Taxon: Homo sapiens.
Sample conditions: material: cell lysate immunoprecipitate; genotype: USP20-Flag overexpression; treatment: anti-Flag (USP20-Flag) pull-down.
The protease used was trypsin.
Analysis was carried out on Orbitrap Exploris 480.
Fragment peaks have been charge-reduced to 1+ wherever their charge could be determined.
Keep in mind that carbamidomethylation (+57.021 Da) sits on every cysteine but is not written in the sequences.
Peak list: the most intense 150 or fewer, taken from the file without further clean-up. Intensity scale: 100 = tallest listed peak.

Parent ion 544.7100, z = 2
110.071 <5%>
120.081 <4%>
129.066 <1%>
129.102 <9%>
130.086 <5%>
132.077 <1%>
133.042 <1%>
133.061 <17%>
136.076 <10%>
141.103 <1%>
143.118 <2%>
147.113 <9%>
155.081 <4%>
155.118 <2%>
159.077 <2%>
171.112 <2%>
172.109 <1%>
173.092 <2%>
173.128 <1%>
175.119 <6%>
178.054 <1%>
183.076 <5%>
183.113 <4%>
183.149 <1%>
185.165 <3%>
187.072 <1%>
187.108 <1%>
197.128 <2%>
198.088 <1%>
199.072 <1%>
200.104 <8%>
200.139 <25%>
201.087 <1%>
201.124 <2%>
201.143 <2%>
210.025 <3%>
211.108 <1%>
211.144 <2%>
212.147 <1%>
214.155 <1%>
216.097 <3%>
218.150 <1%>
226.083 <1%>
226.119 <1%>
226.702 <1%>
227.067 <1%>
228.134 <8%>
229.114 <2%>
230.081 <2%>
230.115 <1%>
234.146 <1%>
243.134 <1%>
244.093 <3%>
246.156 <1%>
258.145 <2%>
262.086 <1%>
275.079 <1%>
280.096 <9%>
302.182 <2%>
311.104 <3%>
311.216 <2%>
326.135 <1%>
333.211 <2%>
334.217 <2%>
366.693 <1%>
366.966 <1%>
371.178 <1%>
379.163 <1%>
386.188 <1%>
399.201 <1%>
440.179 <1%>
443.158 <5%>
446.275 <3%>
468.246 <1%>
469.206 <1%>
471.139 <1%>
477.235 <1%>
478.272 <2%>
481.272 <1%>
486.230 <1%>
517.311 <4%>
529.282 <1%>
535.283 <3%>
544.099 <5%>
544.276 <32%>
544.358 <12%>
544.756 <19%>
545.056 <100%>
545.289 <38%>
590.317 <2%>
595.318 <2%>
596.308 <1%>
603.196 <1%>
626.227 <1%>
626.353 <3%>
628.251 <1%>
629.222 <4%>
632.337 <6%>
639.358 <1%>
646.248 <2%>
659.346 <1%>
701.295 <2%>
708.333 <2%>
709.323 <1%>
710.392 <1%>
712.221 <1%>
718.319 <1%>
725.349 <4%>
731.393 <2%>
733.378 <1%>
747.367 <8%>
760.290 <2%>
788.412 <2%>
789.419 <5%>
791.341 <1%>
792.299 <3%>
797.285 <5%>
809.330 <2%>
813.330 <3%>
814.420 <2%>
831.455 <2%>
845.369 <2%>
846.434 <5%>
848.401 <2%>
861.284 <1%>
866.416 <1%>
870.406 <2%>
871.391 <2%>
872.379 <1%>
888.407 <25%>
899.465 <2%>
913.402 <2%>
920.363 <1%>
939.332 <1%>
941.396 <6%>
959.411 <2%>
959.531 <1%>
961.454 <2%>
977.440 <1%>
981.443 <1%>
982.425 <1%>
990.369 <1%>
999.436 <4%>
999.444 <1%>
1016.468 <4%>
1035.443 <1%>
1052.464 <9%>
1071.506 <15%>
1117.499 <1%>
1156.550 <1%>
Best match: NLGNSCYM[+15.9949]N (almost certain, 99%)
PTMs: oxidation on M8 | Molecular formula: C42H65N13O17S2 | Theoretical neutral mass: 1087.4063 Da | Mass error: -0.8 ppm | Species: Homo sapiens | Precursor neutral mass: 1087.405 Da
Peaks accounted for:
immonium C(cam) 133.042
y1 133.061
immonium Y 136.076
a2 200.139
a2 M+1 201.143
b2-17 211.108
y2-64 216.097
b2 228.134
y2-18 262.086
y2 280.096
y3-64 379.163
b4 399.201
y3 443.158
b5-17 469.206
int(CYM[+15.9949]) 471.139
b5 486.230
y4 603.196
y5-64 626.227
b6-18 628.251
b7-17 792.299
y7-64 797.285
b7 809.330
y7 861.284
b8-17 939.332